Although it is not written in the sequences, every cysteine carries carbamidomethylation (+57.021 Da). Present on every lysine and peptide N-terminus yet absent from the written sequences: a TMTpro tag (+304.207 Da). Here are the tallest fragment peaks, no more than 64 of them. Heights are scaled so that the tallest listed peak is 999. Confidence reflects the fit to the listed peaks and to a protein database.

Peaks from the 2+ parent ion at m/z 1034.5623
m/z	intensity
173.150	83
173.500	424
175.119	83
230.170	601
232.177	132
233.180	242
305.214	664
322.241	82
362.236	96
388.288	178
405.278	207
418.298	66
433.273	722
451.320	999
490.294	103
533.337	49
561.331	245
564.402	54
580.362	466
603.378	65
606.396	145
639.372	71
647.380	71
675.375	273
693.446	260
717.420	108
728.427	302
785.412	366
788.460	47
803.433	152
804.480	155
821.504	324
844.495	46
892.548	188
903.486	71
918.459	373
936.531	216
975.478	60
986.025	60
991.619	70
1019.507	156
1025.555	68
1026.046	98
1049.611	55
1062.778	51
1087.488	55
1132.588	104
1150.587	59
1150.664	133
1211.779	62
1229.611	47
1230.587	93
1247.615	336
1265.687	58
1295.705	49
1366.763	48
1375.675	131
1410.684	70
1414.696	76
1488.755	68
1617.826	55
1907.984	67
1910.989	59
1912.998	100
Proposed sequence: QQNQDTLDQLEK
Est. probability: 99%
Competing matches: none
Mods: only the fixed ones
Calculated monoisotopic mass: 2067.1093 Da
Precursor mass error: +0.3 ppm
Explained intensity: 59%
Bonds covered: 11 of 11
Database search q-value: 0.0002
Precursor neutral mass: 2067.110 Da
Order not fixed by the main ion series: none
Fragment ions: 305.21 is intact tag; 405.28 is a1; 433.27 is b1; 451.32 is y1; 533.34 is a2; 561.33 is b2; 580.36 is y2; 647.38 is a3; 675.38 is b3; 693.45 is y3; 803.43 is b4; 804.48 is y4-NH3; 821.50 is y4; 918.46 is b5; 936.53 is y5; 1019.51 is b6; 1025.56 is p-H2O++; 1026.05 is p-NH3++; 1049.61 is y6; 1132.59 is b7; 1150.66 is y7; 1229.61 is b8-H2O; 1230.59 is b8-NH3; 1247.62 is b8; 1265.69 is y8; 1375.68 is b9; 1488.76 is b10

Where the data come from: Taxonomy: Rattus norvegicus. Conditions of this sample: material: whole brain. The sample was digested using trypsin. Precursors were fragmented using HCD; instrument: Orbitrap Fusion.